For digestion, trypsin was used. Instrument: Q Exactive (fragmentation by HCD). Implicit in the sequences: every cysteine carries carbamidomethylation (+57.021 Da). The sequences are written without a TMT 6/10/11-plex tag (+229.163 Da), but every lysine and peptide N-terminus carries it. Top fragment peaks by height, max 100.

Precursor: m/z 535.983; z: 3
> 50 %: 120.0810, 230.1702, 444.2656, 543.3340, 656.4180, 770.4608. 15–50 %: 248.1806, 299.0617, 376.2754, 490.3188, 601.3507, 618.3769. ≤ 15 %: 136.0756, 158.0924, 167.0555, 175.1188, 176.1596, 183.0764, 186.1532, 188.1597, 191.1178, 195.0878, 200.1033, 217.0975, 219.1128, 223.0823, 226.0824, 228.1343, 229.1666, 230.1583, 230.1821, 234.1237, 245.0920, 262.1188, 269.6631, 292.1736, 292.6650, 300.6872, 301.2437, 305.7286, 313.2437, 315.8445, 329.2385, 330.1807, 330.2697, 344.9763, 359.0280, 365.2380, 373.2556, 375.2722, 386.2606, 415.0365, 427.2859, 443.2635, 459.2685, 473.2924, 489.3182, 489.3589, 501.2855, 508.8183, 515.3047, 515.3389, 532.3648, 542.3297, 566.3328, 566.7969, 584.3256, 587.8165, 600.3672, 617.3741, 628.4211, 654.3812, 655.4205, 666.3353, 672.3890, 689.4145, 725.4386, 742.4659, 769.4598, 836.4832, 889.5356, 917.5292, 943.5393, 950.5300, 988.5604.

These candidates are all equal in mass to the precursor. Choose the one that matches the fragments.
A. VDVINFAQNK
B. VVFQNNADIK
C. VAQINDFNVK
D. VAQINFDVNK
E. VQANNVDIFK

Answer: A

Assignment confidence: almost certain
Interpreted peaks:
m/z 120.0810: imm F
m/z 191.1178: int FA-CO
m/z 200.1033: int AQ
m/z 219.1128: int FA
m/z 228.1343: int IN
m/z 230.1702: cleaved tag
m/z 234.1237: int NF-CO
m/z 262.1188: int NF
m/z 301.2437: a1
m/z 329.2385: b1
m/z 376.2754: y1
m/z 444.2656: b2
m/z 473.2924: y2-NH3
m/z 490.3188: y2
m/z 515.3389: a3
m/z 543.3340: b3
m/z 600.3672: y3-H2O
m/z 601.3507: y3-NH3
m/z 618.3769: y3
m/z 628.4211: a4
m/z 656.4180: b4
m/z 672.3890: y4-NH3
m/z 689.4145: y4
m/z 742.4659: a5
m/z 770.4608: b5
m/z 836.4832: y5
m/z 889.5356: a6
m/z 917.5292: b6
m/z 950.5300: y6
m/z 988.5604: b7